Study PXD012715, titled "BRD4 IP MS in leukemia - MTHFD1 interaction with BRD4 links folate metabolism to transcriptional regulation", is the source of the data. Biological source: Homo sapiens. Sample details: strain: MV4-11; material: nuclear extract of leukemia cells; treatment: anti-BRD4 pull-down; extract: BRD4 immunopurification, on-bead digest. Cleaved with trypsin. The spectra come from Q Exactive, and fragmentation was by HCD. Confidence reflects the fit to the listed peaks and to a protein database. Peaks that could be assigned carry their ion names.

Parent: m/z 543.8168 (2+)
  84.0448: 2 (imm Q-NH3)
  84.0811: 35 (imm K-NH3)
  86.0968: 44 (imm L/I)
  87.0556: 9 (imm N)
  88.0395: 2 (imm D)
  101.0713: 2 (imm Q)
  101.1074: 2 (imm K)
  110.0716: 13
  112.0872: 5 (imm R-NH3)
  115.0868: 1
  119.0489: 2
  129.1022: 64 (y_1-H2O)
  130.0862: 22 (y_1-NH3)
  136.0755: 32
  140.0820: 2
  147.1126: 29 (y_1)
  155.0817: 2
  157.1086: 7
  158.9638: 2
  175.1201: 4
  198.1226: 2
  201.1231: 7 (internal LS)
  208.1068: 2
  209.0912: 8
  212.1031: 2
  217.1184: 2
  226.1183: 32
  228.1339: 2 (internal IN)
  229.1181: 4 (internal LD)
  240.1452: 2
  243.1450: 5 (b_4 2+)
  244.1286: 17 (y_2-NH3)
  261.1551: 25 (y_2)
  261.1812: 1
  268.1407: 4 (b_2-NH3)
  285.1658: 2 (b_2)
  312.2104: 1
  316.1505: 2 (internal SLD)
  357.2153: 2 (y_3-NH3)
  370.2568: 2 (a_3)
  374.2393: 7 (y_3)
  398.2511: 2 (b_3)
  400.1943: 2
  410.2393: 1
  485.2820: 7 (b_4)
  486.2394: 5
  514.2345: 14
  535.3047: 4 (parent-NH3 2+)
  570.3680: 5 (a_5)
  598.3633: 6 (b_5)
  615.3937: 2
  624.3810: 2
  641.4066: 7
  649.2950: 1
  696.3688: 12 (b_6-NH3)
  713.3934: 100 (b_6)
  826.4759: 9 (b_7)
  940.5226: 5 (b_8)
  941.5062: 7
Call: RQLSLDINK [99%]
Modified residues: none
Chemical formula: C46H83N15O15
Calculated monoisotopic mass: 1085.6193 Da
Mass error: -0.2 ppm
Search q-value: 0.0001
Observed mass: 1085.619 Da